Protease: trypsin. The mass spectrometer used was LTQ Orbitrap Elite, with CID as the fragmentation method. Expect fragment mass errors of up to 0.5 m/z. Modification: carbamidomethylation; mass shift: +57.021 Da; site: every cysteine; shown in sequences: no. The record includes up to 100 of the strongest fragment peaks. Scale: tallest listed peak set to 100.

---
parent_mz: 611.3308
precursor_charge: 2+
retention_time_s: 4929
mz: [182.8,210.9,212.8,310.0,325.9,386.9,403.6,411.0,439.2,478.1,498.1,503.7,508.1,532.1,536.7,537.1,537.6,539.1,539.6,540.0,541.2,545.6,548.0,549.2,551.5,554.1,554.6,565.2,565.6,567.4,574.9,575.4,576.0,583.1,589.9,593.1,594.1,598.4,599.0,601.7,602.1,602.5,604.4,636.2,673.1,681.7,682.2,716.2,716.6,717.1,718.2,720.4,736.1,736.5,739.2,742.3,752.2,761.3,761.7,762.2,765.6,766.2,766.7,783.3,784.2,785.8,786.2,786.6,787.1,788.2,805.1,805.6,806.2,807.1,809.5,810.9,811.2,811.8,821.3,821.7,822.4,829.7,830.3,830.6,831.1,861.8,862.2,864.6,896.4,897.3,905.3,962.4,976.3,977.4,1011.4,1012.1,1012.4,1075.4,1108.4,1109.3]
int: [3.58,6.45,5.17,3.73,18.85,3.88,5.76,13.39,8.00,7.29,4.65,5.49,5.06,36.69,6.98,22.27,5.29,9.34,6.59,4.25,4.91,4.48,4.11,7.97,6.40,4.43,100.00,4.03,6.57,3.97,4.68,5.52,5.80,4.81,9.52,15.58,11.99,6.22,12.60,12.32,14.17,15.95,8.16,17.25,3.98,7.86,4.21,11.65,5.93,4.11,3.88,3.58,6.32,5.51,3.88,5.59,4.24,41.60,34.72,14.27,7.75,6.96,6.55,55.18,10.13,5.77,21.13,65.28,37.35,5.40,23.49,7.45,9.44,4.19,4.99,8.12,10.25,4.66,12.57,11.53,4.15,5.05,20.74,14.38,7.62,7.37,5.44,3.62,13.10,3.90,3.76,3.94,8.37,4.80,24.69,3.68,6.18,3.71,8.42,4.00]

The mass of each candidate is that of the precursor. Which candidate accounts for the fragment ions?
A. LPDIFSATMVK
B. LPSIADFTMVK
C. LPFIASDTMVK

Selected: A, LPDIFSATMVK. b and y ion matches: 14 for A, 9 for B and 9 for C.

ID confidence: 99%
Peak assignments: b3 (325.9), b4 (439.2), y4 (478.1), y5 (549.2), y10 2+ (554.6), parent-H2O 2+ (602.5), y6 (636.2), y7 (783.3), y7 M+1 (784.2), y8 (896.4), y8 M+1 (897.3), b9 (976.3), b9 M+1 (977.4), y9 (1011.4), b10 (1075.4), y10 (1108.4), y10 M+1 (1109.3)